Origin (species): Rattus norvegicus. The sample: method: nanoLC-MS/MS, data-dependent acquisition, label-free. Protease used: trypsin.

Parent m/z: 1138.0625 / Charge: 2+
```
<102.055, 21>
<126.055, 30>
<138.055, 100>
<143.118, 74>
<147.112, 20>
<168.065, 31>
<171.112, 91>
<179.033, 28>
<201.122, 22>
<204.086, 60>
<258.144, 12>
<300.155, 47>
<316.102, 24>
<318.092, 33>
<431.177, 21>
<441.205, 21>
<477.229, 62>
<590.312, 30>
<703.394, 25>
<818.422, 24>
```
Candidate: GLELSDDLQC[Carbamidomethyl]VNIDLLSNEK
Match probability: 90%
Modified residues: carbamidomethylation on C10
Formula: C95H159N25O37S
Theoretical neutral mass: 2274.1049 Da
Precursor error: +2.4 ppm
Explained intensity: 62%
Backbone bonds with an ion: 7 of 19
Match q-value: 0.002
Specificity: one end was not made by the enzyme
Residues the ladder does not order: G1-L2, L4-I13, S17-E19
Annotation: 171.112 = b2, 143.118 = a2, 477.229 = y4, 300.155 = b3, 318.092 = internal SDD, 590.312 = y5, 703.394 = y6, 818.422 = y7, 201.122 = internal LS, 102.055 = Imm-E, 431.177 = internal LSDD, 147.112 = y1, 258.144 = y2-H2O